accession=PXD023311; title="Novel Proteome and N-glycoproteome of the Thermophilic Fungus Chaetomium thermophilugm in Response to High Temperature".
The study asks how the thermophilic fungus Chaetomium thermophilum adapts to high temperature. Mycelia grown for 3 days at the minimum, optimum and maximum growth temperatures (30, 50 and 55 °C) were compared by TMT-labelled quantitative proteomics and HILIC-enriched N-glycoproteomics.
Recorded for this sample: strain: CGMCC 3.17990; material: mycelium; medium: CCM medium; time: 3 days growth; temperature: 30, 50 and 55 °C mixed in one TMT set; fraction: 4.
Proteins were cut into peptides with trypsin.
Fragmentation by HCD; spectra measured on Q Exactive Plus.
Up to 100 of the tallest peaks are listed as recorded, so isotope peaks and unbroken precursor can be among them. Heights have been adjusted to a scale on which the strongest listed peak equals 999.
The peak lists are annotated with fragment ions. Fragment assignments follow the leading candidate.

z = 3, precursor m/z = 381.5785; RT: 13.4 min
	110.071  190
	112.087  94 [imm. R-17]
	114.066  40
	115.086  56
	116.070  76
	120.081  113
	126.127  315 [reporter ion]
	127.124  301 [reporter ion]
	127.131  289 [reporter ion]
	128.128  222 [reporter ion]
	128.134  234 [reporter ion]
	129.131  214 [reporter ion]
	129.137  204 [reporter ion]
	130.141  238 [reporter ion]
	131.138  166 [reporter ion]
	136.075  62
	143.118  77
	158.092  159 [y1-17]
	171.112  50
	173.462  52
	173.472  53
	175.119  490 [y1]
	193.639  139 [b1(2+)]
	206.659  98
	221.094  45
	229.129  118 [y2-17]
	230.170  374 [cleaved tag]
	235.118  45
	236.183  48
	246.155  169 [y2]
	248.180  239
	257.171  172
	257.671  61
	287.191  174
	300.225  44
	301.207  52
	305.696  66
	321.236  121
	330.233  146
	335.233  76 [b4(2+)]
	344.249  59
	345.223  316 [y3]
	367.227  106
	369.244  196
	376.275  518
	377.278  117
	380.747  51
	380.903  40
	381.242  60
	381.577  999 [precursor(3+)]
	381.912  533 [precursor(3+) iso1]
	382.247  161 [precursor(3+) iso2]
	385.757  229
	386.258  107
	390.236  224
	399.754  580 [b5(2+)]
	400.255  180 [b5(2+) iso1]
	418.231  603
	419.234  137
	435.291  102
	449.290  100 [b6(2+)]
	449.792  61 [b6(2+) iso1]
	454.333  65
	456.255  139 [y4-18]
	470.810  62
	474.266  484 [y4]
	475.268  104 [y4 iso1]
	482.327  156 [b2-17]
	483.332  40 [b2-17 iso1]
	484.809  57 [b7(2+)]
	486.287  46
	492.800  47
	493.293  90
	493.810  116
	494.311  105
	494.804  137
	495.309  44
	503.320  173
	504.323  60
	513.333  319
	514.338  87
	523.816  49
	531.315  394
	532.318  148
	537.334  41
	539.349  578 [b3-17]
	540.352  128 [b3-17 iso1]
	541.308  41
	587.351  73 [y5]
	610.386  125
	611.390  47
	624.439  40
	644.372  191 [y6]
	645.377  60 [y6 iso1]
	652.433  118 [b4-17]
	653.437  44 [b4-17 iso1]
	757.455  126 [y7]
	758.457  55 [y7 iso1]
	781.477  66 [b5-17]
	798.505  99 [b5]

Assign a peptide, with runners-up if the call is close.
(+229.16)-RLGIEVAR (99%)

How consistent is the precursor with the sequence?
A theoretical m/z of 381.5784 puts the error at +0.2 ppm.

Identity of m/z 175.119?
The peak at m/z 175.119 is assigned to y1, which represents the last residue (R), charge 1+.